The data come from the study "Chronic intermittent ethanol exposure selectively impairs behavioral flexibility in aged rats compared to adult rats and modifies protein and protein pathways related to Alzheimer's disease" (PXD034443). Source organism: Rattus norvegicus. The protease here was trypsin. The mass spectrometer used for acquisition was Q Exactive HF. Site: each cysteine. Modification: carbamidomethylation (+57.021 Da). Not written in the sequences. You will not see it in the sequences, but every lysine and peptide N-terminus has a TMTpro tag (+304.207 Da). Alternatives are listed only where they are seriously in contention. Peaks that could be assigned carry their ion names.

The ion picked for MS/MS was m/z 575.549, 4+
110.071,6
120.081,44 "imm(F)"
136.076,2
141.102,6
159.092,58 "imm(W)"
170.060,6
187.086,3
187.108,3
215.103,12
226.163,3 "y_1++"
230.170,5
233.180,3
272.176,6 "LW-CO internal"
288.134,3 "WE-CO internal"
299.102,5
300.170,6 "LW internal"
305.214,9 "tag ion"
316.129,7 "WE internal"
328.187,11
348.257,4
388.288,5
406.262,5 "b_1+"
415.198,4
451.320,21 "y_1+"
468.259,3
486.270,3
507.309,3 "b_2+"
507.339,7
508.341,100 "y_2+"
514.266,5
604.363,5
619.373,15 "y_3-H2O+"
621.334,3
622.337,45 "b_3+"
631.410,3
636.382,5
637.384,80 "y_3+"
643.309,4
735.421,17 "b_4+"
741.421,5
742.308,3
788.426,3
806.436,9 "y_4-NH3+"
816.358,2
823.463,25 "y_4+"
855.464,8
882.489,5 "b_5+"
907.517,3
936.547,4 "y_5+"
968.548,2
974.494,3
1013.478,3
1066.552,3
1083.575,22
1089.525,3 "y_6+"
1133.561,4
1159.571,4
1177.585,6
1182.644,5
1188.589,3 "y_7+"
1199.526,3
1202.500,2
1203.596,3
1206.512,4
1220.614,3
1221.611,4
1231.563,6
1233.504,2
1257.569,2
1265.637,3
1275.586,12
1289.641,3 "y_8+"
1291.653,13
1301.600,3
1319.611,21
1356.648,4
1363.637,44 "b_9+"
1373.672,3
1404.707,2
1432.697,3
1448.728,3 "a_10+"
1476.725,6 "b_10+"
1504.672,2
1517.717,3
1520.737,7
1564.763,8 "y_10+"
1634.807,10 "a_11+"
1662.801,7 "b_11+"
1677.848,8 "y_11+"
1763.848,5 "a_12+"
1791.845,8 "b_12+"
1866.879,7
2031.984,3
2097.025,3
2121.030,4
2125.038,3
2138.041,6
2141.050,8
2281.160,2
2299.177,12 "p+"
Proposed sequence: TTDIFQTVDLWEGK, carrying a calcium ion in place of two protons (+37.947 Da) at an undetermined site (prob. 90%)